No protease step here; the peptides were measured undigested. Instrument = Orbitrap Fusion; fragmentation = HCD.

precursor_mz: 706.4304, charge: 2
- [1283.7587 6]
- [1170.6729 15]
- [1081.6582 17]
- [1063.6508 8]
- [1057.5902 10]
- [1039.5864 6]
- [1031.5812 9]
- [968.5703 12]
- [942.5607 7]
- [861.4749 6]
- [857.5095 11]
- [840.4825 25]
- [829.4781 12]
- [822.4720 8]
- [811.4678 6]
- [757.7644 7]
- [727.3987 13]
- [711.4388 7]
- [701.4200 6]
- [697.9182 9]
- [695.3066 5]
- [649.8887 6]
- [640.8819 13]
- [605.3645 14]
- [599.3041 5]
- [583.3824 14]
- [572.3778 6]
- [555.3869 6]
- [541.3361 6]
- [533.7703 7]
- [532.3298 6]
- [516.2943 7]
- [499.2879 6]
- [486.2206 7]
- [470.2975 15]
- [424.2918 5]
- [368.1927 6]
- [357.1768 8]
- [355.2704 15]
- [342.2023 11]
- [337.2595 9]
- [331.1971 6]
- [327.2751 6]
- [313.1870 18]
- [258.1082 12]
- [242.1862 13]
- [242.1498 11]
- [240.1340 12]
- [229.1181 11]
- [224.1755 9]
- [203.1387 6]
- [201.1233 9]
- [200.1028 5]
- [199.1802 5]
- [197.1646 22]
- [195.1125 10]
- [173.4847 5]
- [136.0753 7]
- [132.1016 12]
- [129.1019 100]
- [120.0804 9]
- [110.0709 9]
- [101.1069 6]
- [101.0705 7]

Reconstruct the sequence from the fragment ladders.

The precursor's neutral mass is 1410.846 Da, given m/z 706.4304 and charge 2+.

y series from the C-terminal end, starting value H2O + H+ (19.018):
y1 132.1016: +113.0838 = L/I
y2 203.1387: +71.0371 = A
y3 331.1971: +128.0584 = Q
y5 572.3778: +241.1807 = a gap consistent with K + L/I
y6 701.4200: +129.0422 = E
y7 829.4781: +128.0581 = Q
y8 942.5607: +113.0826 = L/I
y9 1057.5902: +115.0295 = D
y10 1170.6729: +113.0827 = L/I
y11 1283.7587: +113.0858 = L/I
Last y -> MH+ (whole peptide): 128.09 = K

The b series is read from the N-terminus and starts from a proton (1.007):
b2 242.1862: +241.1789 = a gap consistent with K + L/I
b3 355.2704: +113.0842 = L/I
b4 470.2975: +115.0271 = D
b5 583.3824: +113.0849 = L/I
b6 711.4388: +128.0564 = Q
b7 840.4825: +129.0437 = E
b8 968.5703: +128.0878 = K
b9 1081.6582: +113.0879 = L/I
Subtracting water and the last b ion from MH+: 312.18 = tentatively R + R

Assigned peptide KLIDIQEKIQAL, theoretical mass 1410.845 Da. These steps cannot tell L from I.

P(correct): 99%
Labelled peaks: 840.4825 -> b7; 313.1870 -> y3-H2O; 1081.6582 -> b9; 355.2704 -> b3; 470.2975 -> b4; 1170.6729 -> y10; 583.3824 -> b5; 605.3645 -> b10 2+; 640.8819 -> b11 2+; 242.1862 -> b2; 968.5703 -> b8; 132.1016 -> y1; 258.1082 -> internal QE; 829.4781 -> y7; 342.2023 -> internal LID; 242.1498 -> internal IQ; 229.1181 -> internal ID; 1057.5902 -> y9; 697.9182 -> precursor-NH3 2+; 201.1233 -> internal ID-CO; 337.2595 -> b3-H2O; 224.1755 -> b2-H2O; 1063.6508 -> b9-H2O; 822.4720 -> b7-H2O; 357.1768 -> internal DIQ; 101.0705 -> imm(Q); 942.5607 -> y8; 711.4388 -> b6; 486.2206 -> internal DIQE; 1283.7587 -> y11; 572.3778 -> y5; 541.3361 -> b9 2+; 331.1971 -> y3; 532.3298 -> b9-H2O 2+; 1039.5864 -> y9-H2O; 701.4200 -> y6; 811.4678 -> y7-H2O; 499.2879 -> internal IQEK; 101.1069 -> a1; 327.2751 -> a3; 203.1387 -> y2; 555.3869 -> a5; 200.1028 -> internal QA